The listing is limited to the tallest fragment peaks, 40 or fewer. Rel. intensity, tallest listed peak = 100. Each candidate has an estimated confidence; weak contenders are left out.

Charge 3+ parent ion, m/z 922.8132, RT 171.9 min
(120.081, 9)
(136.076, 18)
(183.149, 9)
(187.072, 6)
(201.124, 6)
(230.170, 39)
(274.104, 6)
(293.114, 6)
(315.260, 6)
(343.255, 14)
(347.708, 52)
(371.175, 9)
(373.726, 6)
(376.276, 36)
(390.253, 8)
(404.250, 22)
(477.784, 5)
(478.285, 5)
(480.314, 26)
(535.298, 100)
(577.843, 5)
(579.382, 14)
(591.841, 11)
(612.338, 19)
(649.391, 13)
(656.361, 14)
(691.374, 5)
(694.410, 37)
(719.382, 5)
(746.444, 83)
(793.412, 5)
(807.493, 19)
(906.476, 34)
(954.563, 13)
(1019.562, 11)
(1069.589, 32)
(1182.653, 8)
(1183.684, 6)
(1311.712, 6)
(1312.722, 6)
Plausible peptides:
1) [TMT6plex]-IHVDLFDLESGEYLC[Carbamidomethyl]PLC[Carbamidomethyl]K[TMT6plex] | near certain, 99%
Molecular formula: C119[13C]8H198N26[15N]2O36S2; Theoretical neutral mass: 2765.4174 Da; Backbone bonds with an ion: 14 of 18; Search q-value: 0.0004; Protein's organism: Homo sapiens
Peak annotations:
535.30 b7²⁺
746.44 y4
347.71 b4²⁺
230.17 tag ion
694.41 b4
376.28 y1
906.48 y5
1069.59 b7
480.31 b2
404.25 b5²⁺
807.49 b5
136.08 immonium Y
579.38 b3
343.26 b1
656.36 b9²⁺
649.39 y3
954.56 b6
1019.56 y6
591.84 b8²⁺
120.08 immonium F
371.18 internal LC[Carbamidomethyl]P
293.11 internal EY
274.10 internal ESG
315.26 a1
1312.72 b9 isotope
373.73 y4²⁺
1311.71 b9
187.07 internal GE
478.29 b6²⁺ isotope
477.78 b6²⁺
719.38 b11-H2O²⁺

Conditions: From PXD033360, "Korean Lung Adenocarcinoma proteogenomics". Species sampled: Homo sapiens. The digestion used trypsin. Spectra were acquired by HCD fragmentation; the instrument was Q Exactive.